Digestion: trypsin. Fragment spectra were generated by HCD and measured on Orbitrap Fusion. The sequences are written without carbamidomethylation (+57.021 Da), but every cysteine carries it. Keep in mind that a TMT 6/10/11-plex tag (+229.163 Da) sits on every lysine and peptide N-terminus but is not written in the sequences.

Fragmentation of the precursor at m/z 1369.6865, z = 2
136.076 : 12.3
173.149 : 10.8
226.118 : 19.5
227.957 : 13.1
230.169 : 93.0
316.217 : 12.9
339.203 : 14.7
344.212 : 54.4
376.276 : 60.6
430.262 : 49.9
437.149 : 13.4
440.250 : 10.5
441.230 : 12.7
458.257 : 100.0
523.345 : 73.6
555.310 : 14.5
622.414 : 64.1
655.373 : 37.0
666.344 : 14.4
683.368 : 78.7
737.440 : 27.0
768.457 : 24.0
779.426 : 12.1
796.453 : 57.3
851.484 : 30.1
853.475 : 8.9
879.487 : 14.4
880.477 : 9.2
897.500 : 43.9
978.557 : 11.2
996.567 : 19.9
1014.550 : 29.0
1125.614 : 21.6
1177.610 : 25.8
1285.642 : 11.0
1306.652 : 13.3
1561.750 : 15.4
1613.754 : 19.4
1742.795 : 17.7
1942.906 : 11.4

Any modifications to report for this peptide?
None.

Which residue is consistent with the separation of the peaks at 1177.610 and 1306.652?
Gap: 129.042 | Match: glutamate (E) | Residue mass: 129.043

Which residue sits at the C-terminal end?
Lysine, i.e. K.

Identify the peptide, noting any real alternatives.
- NNPQLTVECFEYYNDVFK	0.99

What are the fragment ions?
y1 376.276; y2 523.345; y3 622.414; y4 737.440; y5 851.484; y6 1014.550; y7 1177.610; y8 1306.652; y10 1613.754; y11 1742.795; y13 1942.906; b1 344.212; b2 458.257; b3 555.310; b4 683.368; b5 796.453; b6 897.500; b7 996.567; b8 1125.614; b9 1285.642; b11 1561.750; b2-H2O 440.250; b2-NH3 441.230; b4-NH3 666.344; b5-NH3 779.426; b6-H2O 879.487; b6-NH3 880.477; b7-H2O 978.557; a1 316.217; a2 430.262; a4 655.373; a5 768.457; internal PQ 226.118; internal PQL 339.203; internal ECF 437.149; imm(Y) 136.076; intact tag 230.169